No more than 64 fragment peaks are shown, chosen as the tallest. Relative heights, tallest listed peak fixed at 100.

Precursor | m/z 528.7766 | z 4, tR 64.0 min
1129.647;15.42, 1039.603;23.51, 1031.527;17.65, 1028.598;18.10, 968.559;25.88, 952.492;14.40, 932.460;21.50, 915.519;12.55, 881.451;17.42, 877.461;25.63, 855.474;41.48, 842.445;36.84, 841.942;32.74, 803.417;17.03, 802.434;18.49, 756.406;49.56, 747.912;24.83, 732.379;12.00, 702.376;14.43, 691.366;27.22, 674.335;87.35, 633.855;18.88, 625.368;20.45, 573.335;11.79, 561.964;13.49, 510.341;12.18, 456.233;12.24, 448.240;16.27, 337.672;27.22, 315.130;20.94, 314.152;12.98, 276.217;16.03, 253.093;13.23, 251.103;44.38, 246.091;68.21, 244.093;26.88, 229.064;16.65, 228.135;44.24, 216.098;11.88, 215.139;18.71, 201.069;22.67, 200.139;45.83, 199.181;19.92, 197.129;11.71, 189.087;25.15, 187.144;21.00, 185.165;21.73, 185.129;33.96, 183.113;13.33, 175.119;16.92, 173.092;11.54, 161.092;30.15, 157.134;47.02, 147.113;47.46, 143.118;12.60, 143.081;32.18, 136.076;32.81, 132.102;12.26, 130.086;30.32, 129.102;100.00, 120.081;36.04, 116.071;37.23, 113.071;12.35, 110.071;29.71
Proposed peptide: MNLAGMIDHTLLKPEATEK (confidence 99%)
Modifications: none
Mass error: +0.8 ppm
Explained intensity: 39%
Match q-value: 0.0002
Residues whose order the peaks leave open: M1-N2, G5-M6, P14-E15, A16-E18
Fragment ions:
1129.647;15.42 (y10), 1039.603;23.51 (unknown), 1031.527;17.65 (unknown), 1028.598;18.10 (y9), 968.559;25.88 (unknown), 952.492;14.40 (unknown), 932.460;21.50 (unknown), 915.519;12.55 (y8), 881.451;17.42 (unknown), 877.461;25.63 (y16 2+), 855.474;41.48 (unknown), 842.445;36.84 (y15 2+ isotope), 841.942;32.74 (y15 2+), 803.417;17.03 (unknown), 802.434;18.49 (y7), 756.406;49.56 (unknown), 747.912;24.83 (y13 2+), 732.379;12.00 (unknown), 702.376;14.43 (unknown), 691.366;27.22 (y12 2+), 674.335;87.35 (y6), 633.855;18.88 (y11 2+), 625.368;20.45 (unknown), 573.335;11.79 (unknown), 561.964;13.49 (unknown), 510.341;12.18 (unknown), 456.233;12.24 (unknown), 448.240;16.27 (y4), 337.672;27.22 (y6 2+), 315.130;20.94 (unknown), 314.152;12.98 (unknown), 276.217;16.03 (unknown), 253.093;13.23 (unknown), 251.103;44.38 (unknown), 246.091;68.21 (b2), 244.093;26.88 (unknown), 229.064;16.65 (b2-NH3), 228.135;44.24 (unknown), 216.098;11.88 (unknown), 215.139;18.71 (unknown), 201.069;22.67 (unknown), 200.139;45.83 (unknown), 199.181;19.92 (unknown), 197.129;11.71 (unknown), 189.087;25.15 (unknown), 187.144;21.00 (unknown), 185.165;21.73 (unknown), 185.129;33.96 (unknown), 183.113;13.33 (unknown), 175.119;16.92 (unknown), 173.092;11.54 (unknown), 161.092;30.15 (unknown), 157.134;47.02 (unknown), 147.113;47.46 (y1), 143.118;12.60 (unknown), 143.081;32.18 (unknown), 136.076;32.81 (unknown), 132.102;12.26 (unknown), 130.086;30.32 (y1-NH3), 129.102;100.00 (y1-H2O), 120.081;36.04 (unknown), 116.071;37.23 (unknown), 113.071;12.35 (unknown), 110.071;29.71 (immonium H)

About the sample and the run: The enzyme used for digestion was trypsin. The peptide ions were fragmented by HCD; the mass spectrometer was Orbitrap Exploris 480.